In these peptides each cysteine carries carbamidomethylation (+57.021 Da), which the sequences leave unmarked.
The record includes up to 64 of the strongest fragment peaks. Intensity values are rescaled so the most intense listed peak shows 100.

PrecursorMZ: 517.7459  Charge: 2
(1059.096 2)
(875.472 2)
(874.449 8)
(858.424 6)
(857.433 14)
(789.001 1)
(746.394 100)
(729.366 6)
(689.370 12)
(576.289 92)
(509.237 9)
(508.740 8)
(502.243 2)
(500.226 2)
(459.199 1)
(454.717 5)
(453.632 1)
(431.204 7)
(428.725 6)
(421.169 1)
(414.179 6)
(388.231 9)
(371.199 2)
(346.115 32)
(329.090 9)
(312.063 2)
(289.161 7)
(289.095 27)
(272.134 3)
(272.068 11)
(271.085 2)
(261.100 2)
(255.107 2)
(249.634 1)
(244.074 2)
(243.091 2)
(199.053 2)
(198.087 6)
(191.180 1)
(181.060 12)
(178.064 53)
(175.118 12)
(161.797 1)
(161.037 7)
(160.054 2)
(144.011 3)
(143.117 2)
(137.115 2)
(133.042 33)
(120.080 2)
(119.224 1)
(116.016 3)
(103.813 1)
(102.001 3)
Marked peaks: 175.118 y1 +R, 289.161 y2 +N, 388.231 y3 +V, 576.289 y5 +GM, 689.370 y6 +I, 746.394 y7 +G, 874.449 y8 +Q, 289.095 b2 +CQ, 346.115 b3 +G, 459.199 b4 +I, 272.134 y2-NH3, 371.199 y3-NH3, 502.243 y4-NH3, 729.366 y7-NH3, 857.433 y8-NH3, 271.085 b2-H2O, 272.068 b2-NH3, 329.090 b3-NH3, 133.042 a1, 261.100 a2, 431.204 a4, 508.740 precursor-H2O^2, 509.237 precursor-H2O^2 13C
Proposed sequence: CQGIGMVNR (very high)
PTMs: only the fixed ones
Calculated mass: 1033.4797 Da
Precursor error: -2.4 ppm
Order not fixed by the main ion series: G5-M6

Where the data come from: The sample comes from Homo sapiens. Recorded for this sample: extract: whole proteome; method: triplex SILAC (light/medium/heavy), basic reversed-phase fractionation, Q Exactive; silac mix: light lenalidomide 1 uM, medium lenalidomide 10 uM, heavy DMSO; fraction: 18. The peptide ions were fragmented by HCD.